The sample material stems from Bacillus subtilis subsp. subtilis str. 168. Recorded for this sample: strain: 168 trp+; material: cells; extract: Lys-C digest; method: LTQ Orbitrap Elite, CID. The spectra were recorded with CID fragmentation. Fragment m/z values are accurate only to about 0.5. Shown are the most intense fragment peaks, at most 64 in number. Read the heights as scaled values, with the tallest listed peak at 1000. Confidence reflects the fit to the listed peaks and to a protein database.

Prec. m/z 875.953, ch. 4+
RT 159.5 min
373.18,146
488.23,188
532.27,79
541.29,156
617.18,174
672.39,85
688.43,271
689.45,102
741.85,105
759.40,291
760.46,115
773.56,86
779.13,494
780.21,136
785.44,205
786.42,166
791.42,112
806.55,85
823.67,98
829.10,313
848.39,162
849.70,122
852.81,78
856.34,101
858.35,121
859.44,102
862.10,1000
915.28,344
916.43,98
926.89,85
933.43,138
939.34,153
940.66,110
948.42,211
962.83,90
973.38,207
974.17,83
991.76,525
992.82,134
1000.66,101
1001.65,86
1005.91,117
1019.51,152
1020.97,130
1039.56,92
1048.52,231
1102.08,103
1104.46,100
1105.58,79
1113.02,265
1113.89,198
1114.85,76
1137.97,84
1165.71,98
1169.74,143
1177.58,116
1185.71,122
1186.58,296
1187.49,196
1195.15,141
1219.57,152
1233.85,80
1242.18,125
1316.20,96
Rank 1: [+43.0058]-DRIIMLGSAIDDNVANSIVSQLLFLAAEDPEK, probability 80%; or none of these, probability 20%
Neutral mass: 3499.783 Da
Assigned peaks:
373.18 → y3
488.23 → y4
541.29 → b4
617.18 → y5
672.39 → b5
688.43 → y6
689.45 → y6 isotope
759.40 → y7
760.46 → y7 isotope
779.13 → b14(2+)
785.44 → b6
915.28 → b17(2+)
973.38 → y18(2+)
1000.66 → b9
1019.51 → y9
1020.97 → b19(2+)